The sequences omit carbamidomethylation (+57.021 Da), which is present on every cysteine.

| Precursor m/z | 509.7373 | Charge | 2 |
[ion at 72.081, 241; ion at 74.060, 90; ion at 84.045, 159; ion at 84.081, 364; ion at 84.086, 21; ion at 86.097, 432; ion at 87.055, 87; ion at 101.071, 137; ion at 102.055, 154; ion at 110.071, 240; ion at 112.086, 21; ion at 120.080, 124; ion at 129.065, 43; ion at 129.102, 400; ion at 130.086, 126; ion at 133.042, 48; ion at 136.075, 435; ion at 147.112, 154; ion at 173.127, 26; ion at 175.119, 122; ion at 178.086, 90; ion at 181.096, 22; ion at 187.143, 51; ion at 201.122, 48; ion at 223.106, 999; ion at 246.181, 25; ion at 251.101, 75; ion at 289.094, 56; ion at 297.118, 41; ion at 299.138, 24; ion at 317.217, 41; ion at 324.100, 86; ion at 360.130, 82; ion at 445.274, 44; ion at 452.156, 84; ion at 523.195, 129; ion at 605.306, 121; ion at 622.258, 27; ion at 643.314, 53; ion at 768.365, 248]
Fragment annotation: {"y1 +K": 147.11, "y2 +V": 246.18, "y3 +A": 317.22, "y4 +Q": 445.27, "y5 +C": 605.31, "y6 +Y": 768.37, "b2 +SY": 251.10, "y1-H2O": 129.10, "y1-NH3": 130.09, "a2": 223.11, "int. CQ": 289.09, "int. YC": 324.10, "int. CQA": 360.13, "int. YCQ": 452.16, "int. YCQA": 523.20, "immonium V": 72.08, "immonium Q-NH3": 84.05, "immonium K-NH3": 84.08, "immonium Q": 101.07, "immonium C(cam)": 133.04, "immonium Y": 136.08}
Sequence: SYYCQAVK, probability 99%
Modified residues: only the fixed ones
Elemental formula: C45H67N11O14S
Matched intensity: 70%
Bonds covered: 6 of 7
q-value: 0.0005
Precursor neutral mass: 1017.460 Da
Order not shown by the fragments: S1-Y2

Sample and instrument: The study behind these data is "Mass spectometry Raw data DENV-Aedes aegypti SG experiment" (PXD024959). Species listed for the study: Aedes aegypti and Dengue virus. Digestion was done with trypsin.